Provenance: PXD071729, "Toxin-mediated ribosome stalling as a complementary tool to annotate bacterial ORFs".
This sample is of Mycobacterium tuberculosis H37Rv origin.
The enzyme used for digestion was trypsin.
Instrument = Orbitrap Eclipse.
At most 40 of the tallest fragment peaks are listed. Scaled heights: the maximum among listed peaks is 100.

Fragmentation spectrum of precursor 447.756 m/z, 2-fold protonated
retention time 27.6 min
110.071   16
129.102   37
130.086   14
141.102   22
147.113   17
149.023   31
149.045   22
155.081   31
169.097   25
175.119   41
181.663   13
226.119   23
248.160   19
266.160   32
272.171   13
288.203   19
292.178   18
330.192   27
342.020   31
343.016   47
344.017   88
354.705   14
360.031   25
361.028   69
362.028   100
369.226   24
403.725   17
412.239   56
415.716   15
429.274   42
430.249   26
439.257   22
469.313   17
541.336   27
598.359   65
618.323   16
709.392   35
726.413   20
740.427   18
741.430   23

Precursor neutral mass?
893.497 Da, which is the difference m/z − 1.00728 multiplied by 2.

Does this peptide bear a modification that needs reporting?
No, there is none to report.

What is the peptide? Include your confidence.
APQGPPVTK
Confidence: firm, 99%

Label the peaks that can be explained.
129.102 = y1-H2O; 130.086 = y1-NH3; 141.102 = a2; 147.113 = y1; 169.097 = b2; 248.160 = y2; 354.705 = y7-H2O++; 403.725 = y8-NH3++; 412.239 = y8++; 541.336 = y5; 598.359 = y6; 709.392 = y7-NH3; 726.413 = y7

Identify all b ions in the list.
b2.

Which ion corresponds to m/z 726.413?
m/z 726.413 corresponds to y7, i.e. the last 7 residues (QGPPVTK), charge 1+.